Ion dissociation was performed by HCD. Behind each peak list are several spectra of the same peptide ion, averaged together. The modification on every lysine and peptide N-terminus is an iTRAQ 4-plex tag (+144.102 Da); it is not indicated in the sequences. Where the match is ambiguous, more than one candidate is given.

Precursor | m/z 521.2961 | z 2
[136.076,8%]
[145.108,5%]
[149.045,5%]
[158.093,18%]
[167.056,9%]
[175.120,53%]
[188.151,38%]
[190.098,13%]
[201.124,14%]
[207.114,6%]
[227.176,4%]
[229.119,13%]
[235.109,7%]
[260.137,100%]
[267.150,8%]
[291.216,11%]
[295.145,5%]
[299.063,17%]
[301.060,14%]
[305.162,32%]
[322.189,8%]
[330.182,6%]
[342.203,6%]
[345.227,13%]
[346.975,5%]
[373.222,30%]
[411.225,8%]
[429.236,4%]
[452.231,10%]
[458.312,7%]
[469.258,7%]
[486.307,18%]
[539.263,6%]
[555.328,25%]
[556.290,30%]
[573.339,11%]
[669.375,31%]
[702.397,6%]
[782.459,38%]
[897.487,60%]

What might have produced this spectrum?
1. DILSFFR (prob. 99%)

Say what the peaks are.
intact tag = 145.108, y1-NH3 = 158.093, y1 = 175.120, int(LS) = 201.124, int(SF-CO) = 207.114, int(IL) = 227.176, int(SF) = 235.109, b1 = 260.137, int(FF-CO) = 267.150, int(FF) = 295.145, y2-NH3 = 305.162, y2 = 322.189, a2 = 345.227, b2 = 373.222, y3-NH3 = 452.231, a3 = 458.312, y3 = 469.258, b3 = 486.307, y4-NH3 = 539.263, b4-H2O = 555.328, y4 = 556.290, b4 = 573.339, y5 = 669.375, b5-H2O = 702.397, y6 = 782.459

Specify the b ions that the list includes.
b1, b2, b3 and b4.

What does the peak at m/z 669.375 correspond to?
You are looking at y5 at m/z 669.375, which corresponds to the last 5 residues (LSFFR), charge 1+.

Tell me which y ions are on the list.
y1, y2, y3, y4, y5 and y6.